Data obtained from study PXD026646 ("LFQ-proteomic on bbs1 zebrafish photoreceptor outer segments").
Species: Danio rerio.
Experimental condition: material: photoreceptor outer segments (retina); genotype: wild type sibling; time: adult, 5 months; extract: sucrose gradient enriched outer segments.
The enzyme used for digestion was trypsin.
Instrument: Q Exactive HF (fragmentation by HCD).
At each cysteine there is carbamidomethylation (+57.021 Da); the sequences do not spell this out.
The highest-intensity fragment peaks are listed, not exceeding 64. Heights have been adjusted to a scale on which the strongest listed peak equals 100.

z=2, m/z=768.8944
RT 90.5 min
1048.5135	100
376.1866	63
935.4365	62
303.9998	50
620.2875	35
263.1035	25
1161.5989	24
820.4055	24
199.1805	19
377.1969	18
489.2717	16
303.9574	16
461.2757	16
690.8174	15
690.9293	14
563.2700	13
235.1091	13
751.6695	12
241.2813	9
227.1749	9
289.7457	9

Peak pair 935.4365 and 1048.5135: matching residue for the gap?
The two peaks differ by 113.0770; this matches leucine or isoleucine (L/I), residue mass 113.0841.

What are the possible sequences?
  FDLILDSIGGETEK: high, 99%

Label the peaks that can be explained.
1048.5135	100 y10
376.1866	63 b3
935.4365	62 y9
303.9998	50 ?
620.2875	35 y6
263.1035	25 b2
1161.5989	24 y11
820.4055	24 y8
199.1805	19 int(LI-CO)
377.1969	18 y3
489.2717	16 b4
303.9574	16 ?
461.2757	16 a4
690.8174	15 ?
690.9293	14 ?
563.2700	13 y5
235.1091	13 a2
751.6695	12 ?
241.2813	9 ?
227.1749	9 int(LI)
289.7457	9 ?

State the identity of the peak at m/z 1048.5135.
The ion y10 accounts for m/z 1048.5135: the last 10 residues (LDSIGGETEK), charge 1+.